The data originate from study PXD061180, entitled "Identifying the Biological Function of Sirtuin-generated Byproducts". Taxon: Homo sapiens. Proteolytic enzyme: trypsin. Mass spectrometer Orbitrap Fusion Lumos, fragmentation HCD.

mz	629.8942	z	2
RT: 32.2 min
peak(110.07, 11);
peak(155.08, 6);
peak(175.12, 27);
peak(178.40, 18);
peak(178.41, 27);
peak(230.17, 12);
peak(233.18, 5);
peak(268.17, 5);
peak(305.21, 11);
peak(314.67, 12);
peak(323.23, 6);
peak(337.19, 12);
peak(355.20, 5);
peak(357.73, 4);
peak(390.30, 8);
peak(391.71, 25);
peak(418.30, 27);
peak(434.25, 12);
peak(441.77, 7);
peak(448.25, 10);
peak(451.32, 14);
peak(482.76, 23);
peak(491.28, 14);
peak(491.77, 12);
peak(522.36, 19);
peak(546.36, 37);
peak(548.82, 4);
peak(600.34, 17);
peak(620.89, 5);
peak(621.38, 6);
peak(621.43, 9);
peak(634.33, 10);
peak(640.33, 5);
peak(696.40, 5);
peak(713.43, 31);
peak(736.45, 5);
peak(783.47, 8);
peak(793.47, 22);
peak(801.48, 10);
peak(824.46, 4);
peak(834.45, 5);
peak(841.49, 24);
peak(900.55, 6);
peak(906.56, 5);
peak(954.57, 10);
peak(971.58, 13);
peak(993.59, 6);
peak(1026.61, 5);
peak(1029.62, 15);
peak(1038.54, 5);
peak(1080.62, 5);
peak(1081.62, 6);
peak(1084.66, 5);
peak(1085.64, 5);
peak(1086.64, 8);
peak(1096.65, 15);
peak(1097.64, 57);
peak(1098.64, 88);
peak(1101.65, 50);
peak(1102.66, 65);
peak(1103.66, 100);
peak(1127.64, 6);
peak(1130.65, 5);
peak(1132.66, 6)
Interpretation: [TMTpro]-LQPASVALR (confidence 0.99)
Modified residues: a TMTpro tag on the N-terminus; Elemental formula: C50[13C]7H100N14[15N]2O15; Precursor mass error: +0.7 ppm; Share of listed intensity explained: 22%; Backbone bonds with an ion: 6 of 8; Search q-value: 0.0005; Taxon: Homo sapiens; Neutral mass: 1257.774 Da
Fragment assignments:
175.12,y1
713.43,y7
841.49,y8
418.30,b1
546.36,b2
801.48,b5
900.55,b6
971.58,b7
696.40,y7-NH3
824.46,y8-NH3
783.47,b5-H2O
390.30,a1
620.89,precursor-H2O++
621.38,precursor-NH3++
355.20,int(PASV)
305.21,whole tag